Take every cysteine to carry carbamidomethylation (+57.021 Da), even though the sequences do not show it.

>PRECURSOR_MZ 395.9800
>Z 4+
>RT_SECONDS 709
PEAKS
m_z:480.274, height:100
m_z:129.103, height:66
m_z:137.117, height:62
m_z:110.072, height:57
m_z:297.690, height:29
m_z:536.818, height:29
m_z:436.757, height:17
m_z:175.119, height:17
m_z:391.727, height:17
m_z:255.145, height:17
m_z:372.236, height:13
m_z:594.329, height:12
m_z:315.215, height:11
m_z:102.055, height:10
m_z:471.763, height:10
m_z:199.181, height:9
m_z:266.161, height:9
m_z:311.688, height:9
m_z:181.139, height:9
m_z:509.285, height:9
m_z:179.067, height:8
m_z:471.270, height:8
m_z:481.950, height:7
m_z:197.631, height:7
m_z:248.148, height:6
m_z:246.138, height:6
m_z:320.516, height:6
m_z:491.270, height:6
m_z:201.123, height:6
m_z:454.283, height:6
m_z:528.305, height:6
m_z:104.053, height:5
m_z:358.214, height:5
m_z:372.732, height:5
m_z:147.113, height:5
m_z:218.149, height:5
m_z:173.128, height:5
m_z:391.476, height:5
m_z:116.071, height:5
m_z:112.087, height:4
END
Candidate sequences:
1. HKKDISENKRAVR [99%]
Formula: C66H117N25O20
Calculated mass: 1579.8907 Da
Backbone bonds with an ion: 9 of 12
Protein match: Heat shock cognate 71 kDa protein (HSPA8, P11142)
Location: 249-261
Taxon: Homo sapiens
Matched peaks: 102.055 = imm E | 110.072 = imm H | 112.087 = imm R-NH3 | 173.128 = internal IS-CO | 175.119 = y1 | 197.631 = b3^2+ | 201.123 = internal IS | 246.138 = b4-H2O^2+ | 248.148 = b2-H2O | 255.145 = b4^2+ | 266.161 = b2 | 311.688 = b5^2+ | 315.215 = y5^2+ | 320.516 = y8^3+ | 358.214 = y9^3+ | 372.236 = y6^2+ | 391.476 = precursor-H2O^4+ | 391.727 = precursor-NH3^4+ | 436.757 = y7^2+ | 471.270 = y8-H2O^2+ | 471.763 = y8-NH3^2+ | 480.274 = y8^2+ | 481.950 = y12^3+ | 491.270 = b4-H2O | 509.285 = b4 | 528.305 = y9-NH3^2+ | 536.818 = y9^2+ | 594.329 = y10^2+

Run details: Species sampled: Homo sapiens. Sample conditions: material: cell lysate; method: SILAC, Q Exactive; silac pair: MCF-10A vs MCF-7. Digestion: trypsin. The fragmentation method was HCD.